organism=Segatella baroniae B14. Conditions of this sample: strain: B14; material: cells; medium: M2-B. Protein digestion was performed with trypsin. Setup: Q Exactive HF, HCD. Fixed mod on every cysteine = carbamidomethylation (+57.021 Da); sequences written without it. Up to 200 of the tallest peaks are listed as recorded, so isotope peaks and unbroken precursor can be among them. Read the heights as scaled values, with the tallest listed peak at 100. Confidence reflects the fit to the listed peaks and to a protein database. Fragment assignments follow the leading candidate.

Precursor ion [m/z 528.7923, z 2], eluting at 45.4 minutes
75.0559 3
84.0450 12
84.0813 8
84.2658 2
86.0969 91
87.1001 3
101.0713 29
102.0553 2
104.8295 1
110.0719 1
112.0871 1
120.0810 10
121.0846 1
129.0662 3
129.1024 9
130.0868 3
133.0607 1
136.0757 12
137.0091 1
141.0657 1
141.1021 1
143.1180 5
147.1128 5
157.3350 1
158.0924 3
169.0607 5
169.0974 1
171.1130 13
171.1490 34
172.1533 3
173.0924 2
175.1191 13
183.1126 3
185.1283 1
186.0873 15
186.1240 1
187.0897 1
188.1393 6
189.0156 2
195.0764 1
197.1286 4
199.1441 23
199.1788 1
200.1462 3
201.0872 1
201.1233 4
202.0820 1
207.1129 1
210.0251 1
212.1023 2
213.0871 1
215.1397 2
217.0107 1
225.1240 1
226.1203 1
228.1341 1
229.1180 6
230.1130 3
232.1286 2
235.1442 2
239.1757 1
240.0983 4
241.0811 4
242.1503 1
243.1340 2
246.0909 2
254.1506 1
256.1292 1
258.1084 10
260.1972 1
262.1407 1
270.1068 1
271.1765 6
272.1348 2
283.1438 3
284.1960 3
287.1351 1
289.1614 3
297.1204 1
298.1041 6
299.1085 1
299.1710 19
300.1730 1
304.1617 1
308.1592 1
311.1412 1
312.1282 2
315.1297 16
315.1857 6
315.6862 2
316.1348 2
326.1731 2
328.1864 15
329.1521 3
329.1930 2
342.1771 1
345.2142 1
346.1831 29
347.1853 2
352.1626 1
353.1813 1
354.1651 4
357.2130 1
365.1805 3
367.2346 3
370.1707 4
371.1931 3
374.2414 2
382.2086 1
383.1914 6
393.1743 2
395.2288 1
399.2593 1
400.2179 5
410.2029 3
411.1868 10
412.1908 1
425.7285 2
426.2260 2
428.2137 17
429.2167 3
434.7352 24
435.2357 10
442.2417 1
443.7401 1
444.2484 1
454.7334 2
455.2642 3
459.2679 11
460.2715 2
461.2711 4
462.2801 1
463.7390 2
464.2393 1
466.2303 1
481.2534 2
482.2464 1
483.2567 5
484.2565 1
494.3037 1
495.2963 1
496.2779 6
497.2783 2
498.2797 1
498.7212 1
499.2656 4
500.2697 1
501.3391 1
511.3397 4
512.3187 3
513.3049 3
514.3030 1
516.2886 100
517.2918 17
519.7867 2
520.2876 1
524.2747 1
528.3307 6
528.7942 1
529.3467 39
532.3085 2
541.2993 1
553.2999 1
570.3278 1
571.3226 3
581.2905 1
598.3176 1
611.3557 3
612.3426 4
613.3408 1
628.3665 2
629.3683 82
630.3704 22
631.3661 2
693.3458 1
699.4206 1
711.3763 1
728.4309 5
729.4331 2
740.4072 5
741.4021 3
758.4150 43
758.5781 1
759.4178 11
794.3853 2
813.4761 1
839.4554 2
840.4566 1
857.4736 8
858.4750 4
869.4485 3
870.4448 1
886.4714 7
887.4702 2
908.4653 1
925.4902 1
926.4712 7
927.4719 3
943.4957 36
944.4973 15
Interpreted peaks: y1 = 175.12; y2 = 289.16; y3 = 346.18; y4 = 459.27; y5 = 516.29; y6 = 629.37; y7 = 758.42; y8 = 886.47; y8++ = 443.74; y9 = 943.50; b2 = 171.11; b3 = 299.17; b4 = 428.21; b5 = 541.30; b6 = 598.32; y1-NH3 = 158.09; y2-NH3 = 272.13; y4-NH3 = 442.24; y5-NH3 = 499.27; y6-NH3 = 612.34; y7-H2O = 740.41; y8-NH3 = 869.45; y8-H2O++ = 434.74; y9-H2O = 925.49; y9-NH3 = 926.47; y9-NH3++ = 463.74; b4-H2O = 410.20; b4-NH3 = 411.19; b5-NH3 = 524.27; b6-NH3 = 581.29; a2 = 143.12; a3 = 271.18; a4 = 400.22; a5 = 513.30; a6 = 570.33; p-H2O++ = 519.79; p++ = 528.79; int GQ = 186.09; int EI-CO = 215.14; int EI-H2O = 225.12; int GLG = 228.13; int QE-CO = 230.11; int QE-H2O = 240.10; int EI = 243.13; int QE = 258.11; int IGL = 284.20; int GQE-H2O = 297.12; int GQE = 315.13; int GLGN = 342.18; int QEI-H2O = 353.18; int QEI = 371.19; Imm-E-H2O = 84.05; Imm-L/I = 86.10; Imm-Q = 101.07; Imm-E = 102.06; Imm-R-NH3 = 112.09; Imm-L/I isotope = 87.10; int GQ isotope = 187.09; b3 isotope = 300.17; int GQE isotope = 316.13; y3 isotope = 347.19; b4-NH3 isotope = 412.19; b4 isotope = 429.22; y8-H2O++ isotope = 435.24; y4 isotope = 460.27; y9-NH3++ isotope = 464.24; y5-NH3 isotope = 500.27; y5 isotope = 517.29; p-H2O++ isotope = 520.29; y6-NH3 isotope = 613.34; y6 isotope = 630.37; y7 isotope = 759.42; y8-NH3 isotope = 870.44; y8 isotope = 887.47; y9-NH3 isotope = 927.47; y9 isotope = 944.50
Proposed peptide: IGQEIGLGNR - 99%
Monoisotopic mass: 1055.5724 Da | Precursor mass error: -2.2 ppm | Explained intensity: 66% | Backbone bonds with an ion: 9 of 9 | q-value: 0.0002 | From protein: Pyruvate:ferredoxin (Flavodoxin) oxidoreductase (nifJ, D8DWJ0) | Protein positions: 549-558